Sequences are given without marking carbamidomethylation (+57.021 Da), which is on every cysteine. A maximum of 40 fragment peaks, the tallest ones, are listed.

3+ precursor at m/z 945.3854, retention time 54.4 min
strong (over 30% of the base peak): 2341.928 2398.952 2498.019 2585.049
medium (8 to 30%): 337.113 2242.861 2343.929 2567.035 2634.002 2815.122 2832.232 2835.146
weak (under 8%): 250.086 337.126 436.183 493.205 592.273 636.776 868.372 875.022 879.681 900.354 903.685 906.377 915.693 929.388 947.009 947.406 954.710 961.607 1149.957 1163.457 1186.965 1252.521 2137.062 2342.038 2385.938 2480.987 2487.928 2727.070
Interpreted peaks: 250.086 [y(2)+] | 337.113 [y(3)+] | 436.183 [y(4)+] | 493.205 [y(5)+] | 592.273 [y(6)+] | 636.776 [b(12)++] | 2242.861 [b(20)+] | 2341.928 [b(21)+] | 2398.952 [b(22)+] | 2480.987 [b(23)-NH3+] | 2498.019 [b(23)+] | 2567.035 [b(24)-H2O+] | 2585.049 [b(24)+] | 2634.002 [y(24)+] | 2727.070 [b(25)-H2O+]
Putative peptide: SIFDCPHAGMGVNNCNHSEDVGVSCA
Certainty: fairly high, 90%
Alternatives: none found
Mods: only the fixed ones | Chemical formula: C113H172N36O42S4 | Error: +1.1 ppm | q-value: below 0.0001

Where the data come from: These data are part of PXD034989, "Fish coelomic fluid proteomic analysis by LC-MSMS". The protease here was trypsin. Tandem mass spectra were obtained on timsTOF Pro.